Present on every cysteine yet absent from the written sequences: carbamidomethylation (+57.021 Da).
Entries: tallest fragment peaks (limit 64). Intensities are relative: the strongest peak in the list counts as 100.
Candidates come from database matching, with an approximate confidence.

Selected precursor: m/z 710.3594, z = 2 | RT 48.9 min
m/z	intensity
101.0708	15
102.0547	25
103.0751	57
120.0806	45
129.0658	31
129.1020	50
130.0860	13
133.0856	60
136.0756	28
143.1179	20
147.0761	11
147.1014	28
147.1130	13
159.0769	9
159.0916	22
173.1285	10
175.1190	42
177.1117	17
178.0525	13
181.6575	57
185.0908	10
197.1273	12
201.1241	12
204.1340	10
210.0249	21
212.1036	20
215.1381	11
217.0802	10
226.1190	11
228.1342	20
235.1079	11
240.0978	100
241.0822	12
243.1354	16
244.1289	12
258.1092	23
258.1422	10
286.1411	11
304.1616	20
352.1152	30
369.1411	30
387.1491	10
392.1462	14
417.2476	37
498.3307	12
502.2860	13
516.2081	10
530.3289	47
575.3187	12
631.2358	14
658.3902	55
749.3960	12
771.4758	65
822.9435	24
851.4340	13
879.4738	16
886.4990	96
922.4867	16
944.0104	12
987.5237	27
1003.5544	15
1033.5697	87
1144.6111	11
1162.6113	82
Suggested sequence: EQEFDLQLLER
ID confidence: near certain
Other contenders: none close
Molecular formula: C62H98N16O22
Calculated mass: 1418.7042 Da
Matched intensity: 52%
Stretches of unproven order: E1-Q2
Annotation:
101.0708 → imm(Q)
102.0547 → a1
120.0806 → imm(F)
175.1190 → y1
215.1381 → internal LE-CO
240.0978 → b2-H2O
241.0822 → b2-NH3
243.1354 → internal LE
258.1092 → b2
304.1616 → y2
369.1411 → b3-H2O
387.1491 → b3
392.1462 → internal EFD
417.2476 → y3
516.2081 → b4-H2O
530.3289 → y4
631.2358 → b5-H2O
658.3902 → y5
771.4758 → y6
886.4990 → y7
1033.5697 → y8
1144.6111 → y9-H2O
1162.6113 → y9

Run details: Material from Mus musculus was analysed. The enzyme used for digestion was trypsin. MS instrument: Orbitrap Eclipse | fragmentation: HCD.